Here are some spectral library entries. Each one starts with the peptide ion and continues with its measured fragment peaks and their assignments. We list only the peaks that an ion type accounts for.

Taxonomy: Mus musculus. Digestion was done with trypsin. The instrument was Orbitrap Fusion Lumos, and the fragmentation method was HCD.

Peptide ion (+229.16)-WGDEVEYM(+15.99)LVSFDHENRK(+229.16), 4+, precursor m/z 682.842
120.081 15 imm(F)
136.075 80 imm(Y)
230.170 24 tag ion
235.107 5 int(SF)
311.106 7 int(YM(+15.99))
323.713 5 y3²⁺
376.275 19 y1
416.249 5 b1
448.251 6 y5-NH3²⁺
456.764 57 y5²⁺
587.812 10 y7²⁺
588.298 43 b3
622.322 6 y8-H2O²⁺
622.816 7 y8-NH3²⁺
631.328 56 y8²⁺
646.417 6 y3
680.861 43 y9²⁺
689.345 14 a4
717.340 100 b4
728.893 5 y10-NH3²⁺
737.404 35 y10²⁺
758.435 5 y4-NH3
788.413 15 a5
816.408 46 b5
912.521 6 y5
917.456 13 a6
945.451 95 b6
1080.519 6 a7
1090.506 5 b7-H2O
1108.516 20 b7
1191.550 5 b8-CH4SO
1261.648 5 y8
1262.649 5 y8 M+1
Probability correct: 99%

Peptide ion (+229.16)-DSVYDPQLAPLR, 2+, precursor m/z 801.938
175.119 5 y1
183.149 2 int(PL-CO)
211.144 2 int(PL)
226.119 5 int(PQ)
230.170 4 tag ion
271.177 1 y2-NH3
339.203 4 int(PQL)
345.198 7 b1
368.230 8 y3-NH3
385.256 4 y3
404.235 3 a2
410.240 4 int(PQLA)
432.230 8 b2
439.267 2 y4-NH3
456.293 2 y4
503.303 5 a3
531.298 8 b3
569.378 1 y5
666.367 2 a4
694.362 7 b4
777.463 3 y7-NH3
791.378 2 b5-H2O
792.933 1 precursor-H2O²⁺
794.489 100 y7
809.388 56 b5
906.441 1 b6
909.515 1 y8
1006.504 2 a7
1034.499 7 b7
1072.579 2 y9
1147.583 2 b8
1171.647 1 y10
1218.621 2 b9
1258.679 5 y11
Probability correct: 99%